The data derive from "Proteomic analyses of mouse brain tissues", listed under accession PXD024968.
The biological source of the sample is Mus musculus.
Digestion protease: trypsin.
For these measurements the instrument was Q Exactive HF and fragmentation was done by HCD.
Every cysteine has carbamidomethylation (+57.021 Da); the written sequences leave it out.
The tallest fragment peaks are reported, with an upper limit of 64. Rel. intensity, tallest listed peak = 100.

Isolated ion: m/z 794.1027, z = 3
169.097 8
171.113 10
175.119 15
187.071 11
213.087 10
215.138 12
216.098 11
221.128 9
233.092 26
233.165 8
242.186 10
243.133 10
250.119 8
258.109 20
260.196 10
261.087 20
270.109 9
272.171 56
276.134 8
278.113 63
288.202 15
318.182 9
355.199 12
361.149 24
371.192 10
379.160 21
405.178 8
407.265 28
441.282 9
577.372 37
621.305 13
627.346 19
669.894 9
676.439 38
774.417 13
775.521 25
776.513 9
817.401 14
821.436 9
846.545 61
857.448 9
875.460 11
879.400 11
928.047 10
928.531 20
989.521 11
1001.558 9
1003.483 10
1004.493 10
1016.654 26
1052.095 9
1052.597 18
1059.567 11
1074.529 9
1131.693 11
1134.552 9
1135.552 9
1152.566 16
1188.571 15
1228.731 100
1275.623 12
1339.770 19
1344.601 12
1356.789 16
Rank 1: YNTFGEALKQPDGIAVVGIFLK
Estimated probability: 0.99
Molecular formula: C112H174N26O31
Monoisotopic mass: 2379.2838 Da
Error: +1.0 ppm
Bonds covered: 11 of 21
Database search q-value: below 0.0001
From protein: Carbonic anhydrase 3 (Ca3, P16015)
Residues whose order the peaks leave open: Y1-N2, G5-K9, P11-D12, G13-I14, A15-V16, G18-I19, L21-K22
Assignments:
mz,ion
1228.731,y12
278.113,b2
846.545,y8
676.439,y6
577.372,y5
407.265,y3
1016.654,y10
361.149,b3-H2O
379.160,b3
258.109,int(GEA)
261.087,b2-NH3
1339.770,y13-NH3
1052.597,y20²⁺+i
1152.566,b10
1356.789,y13
216.098,int(NT)
187.071,int(GE)
260.196,y2
371.192,int(GEAL)
242.186,y2-H2O
213.087,int(PD)
171.113,int(GI)
928.047,y18²⁺
1052.095,y20²⁺
318.182,int(GIF)
270.109,int(PDG)
441.282,int(ALKQ)
1135.552,b10-NH3
1134.552,b10-H2O
669.894,y13-H2O²⁺
250.119,a2
405.178,int(FGEA)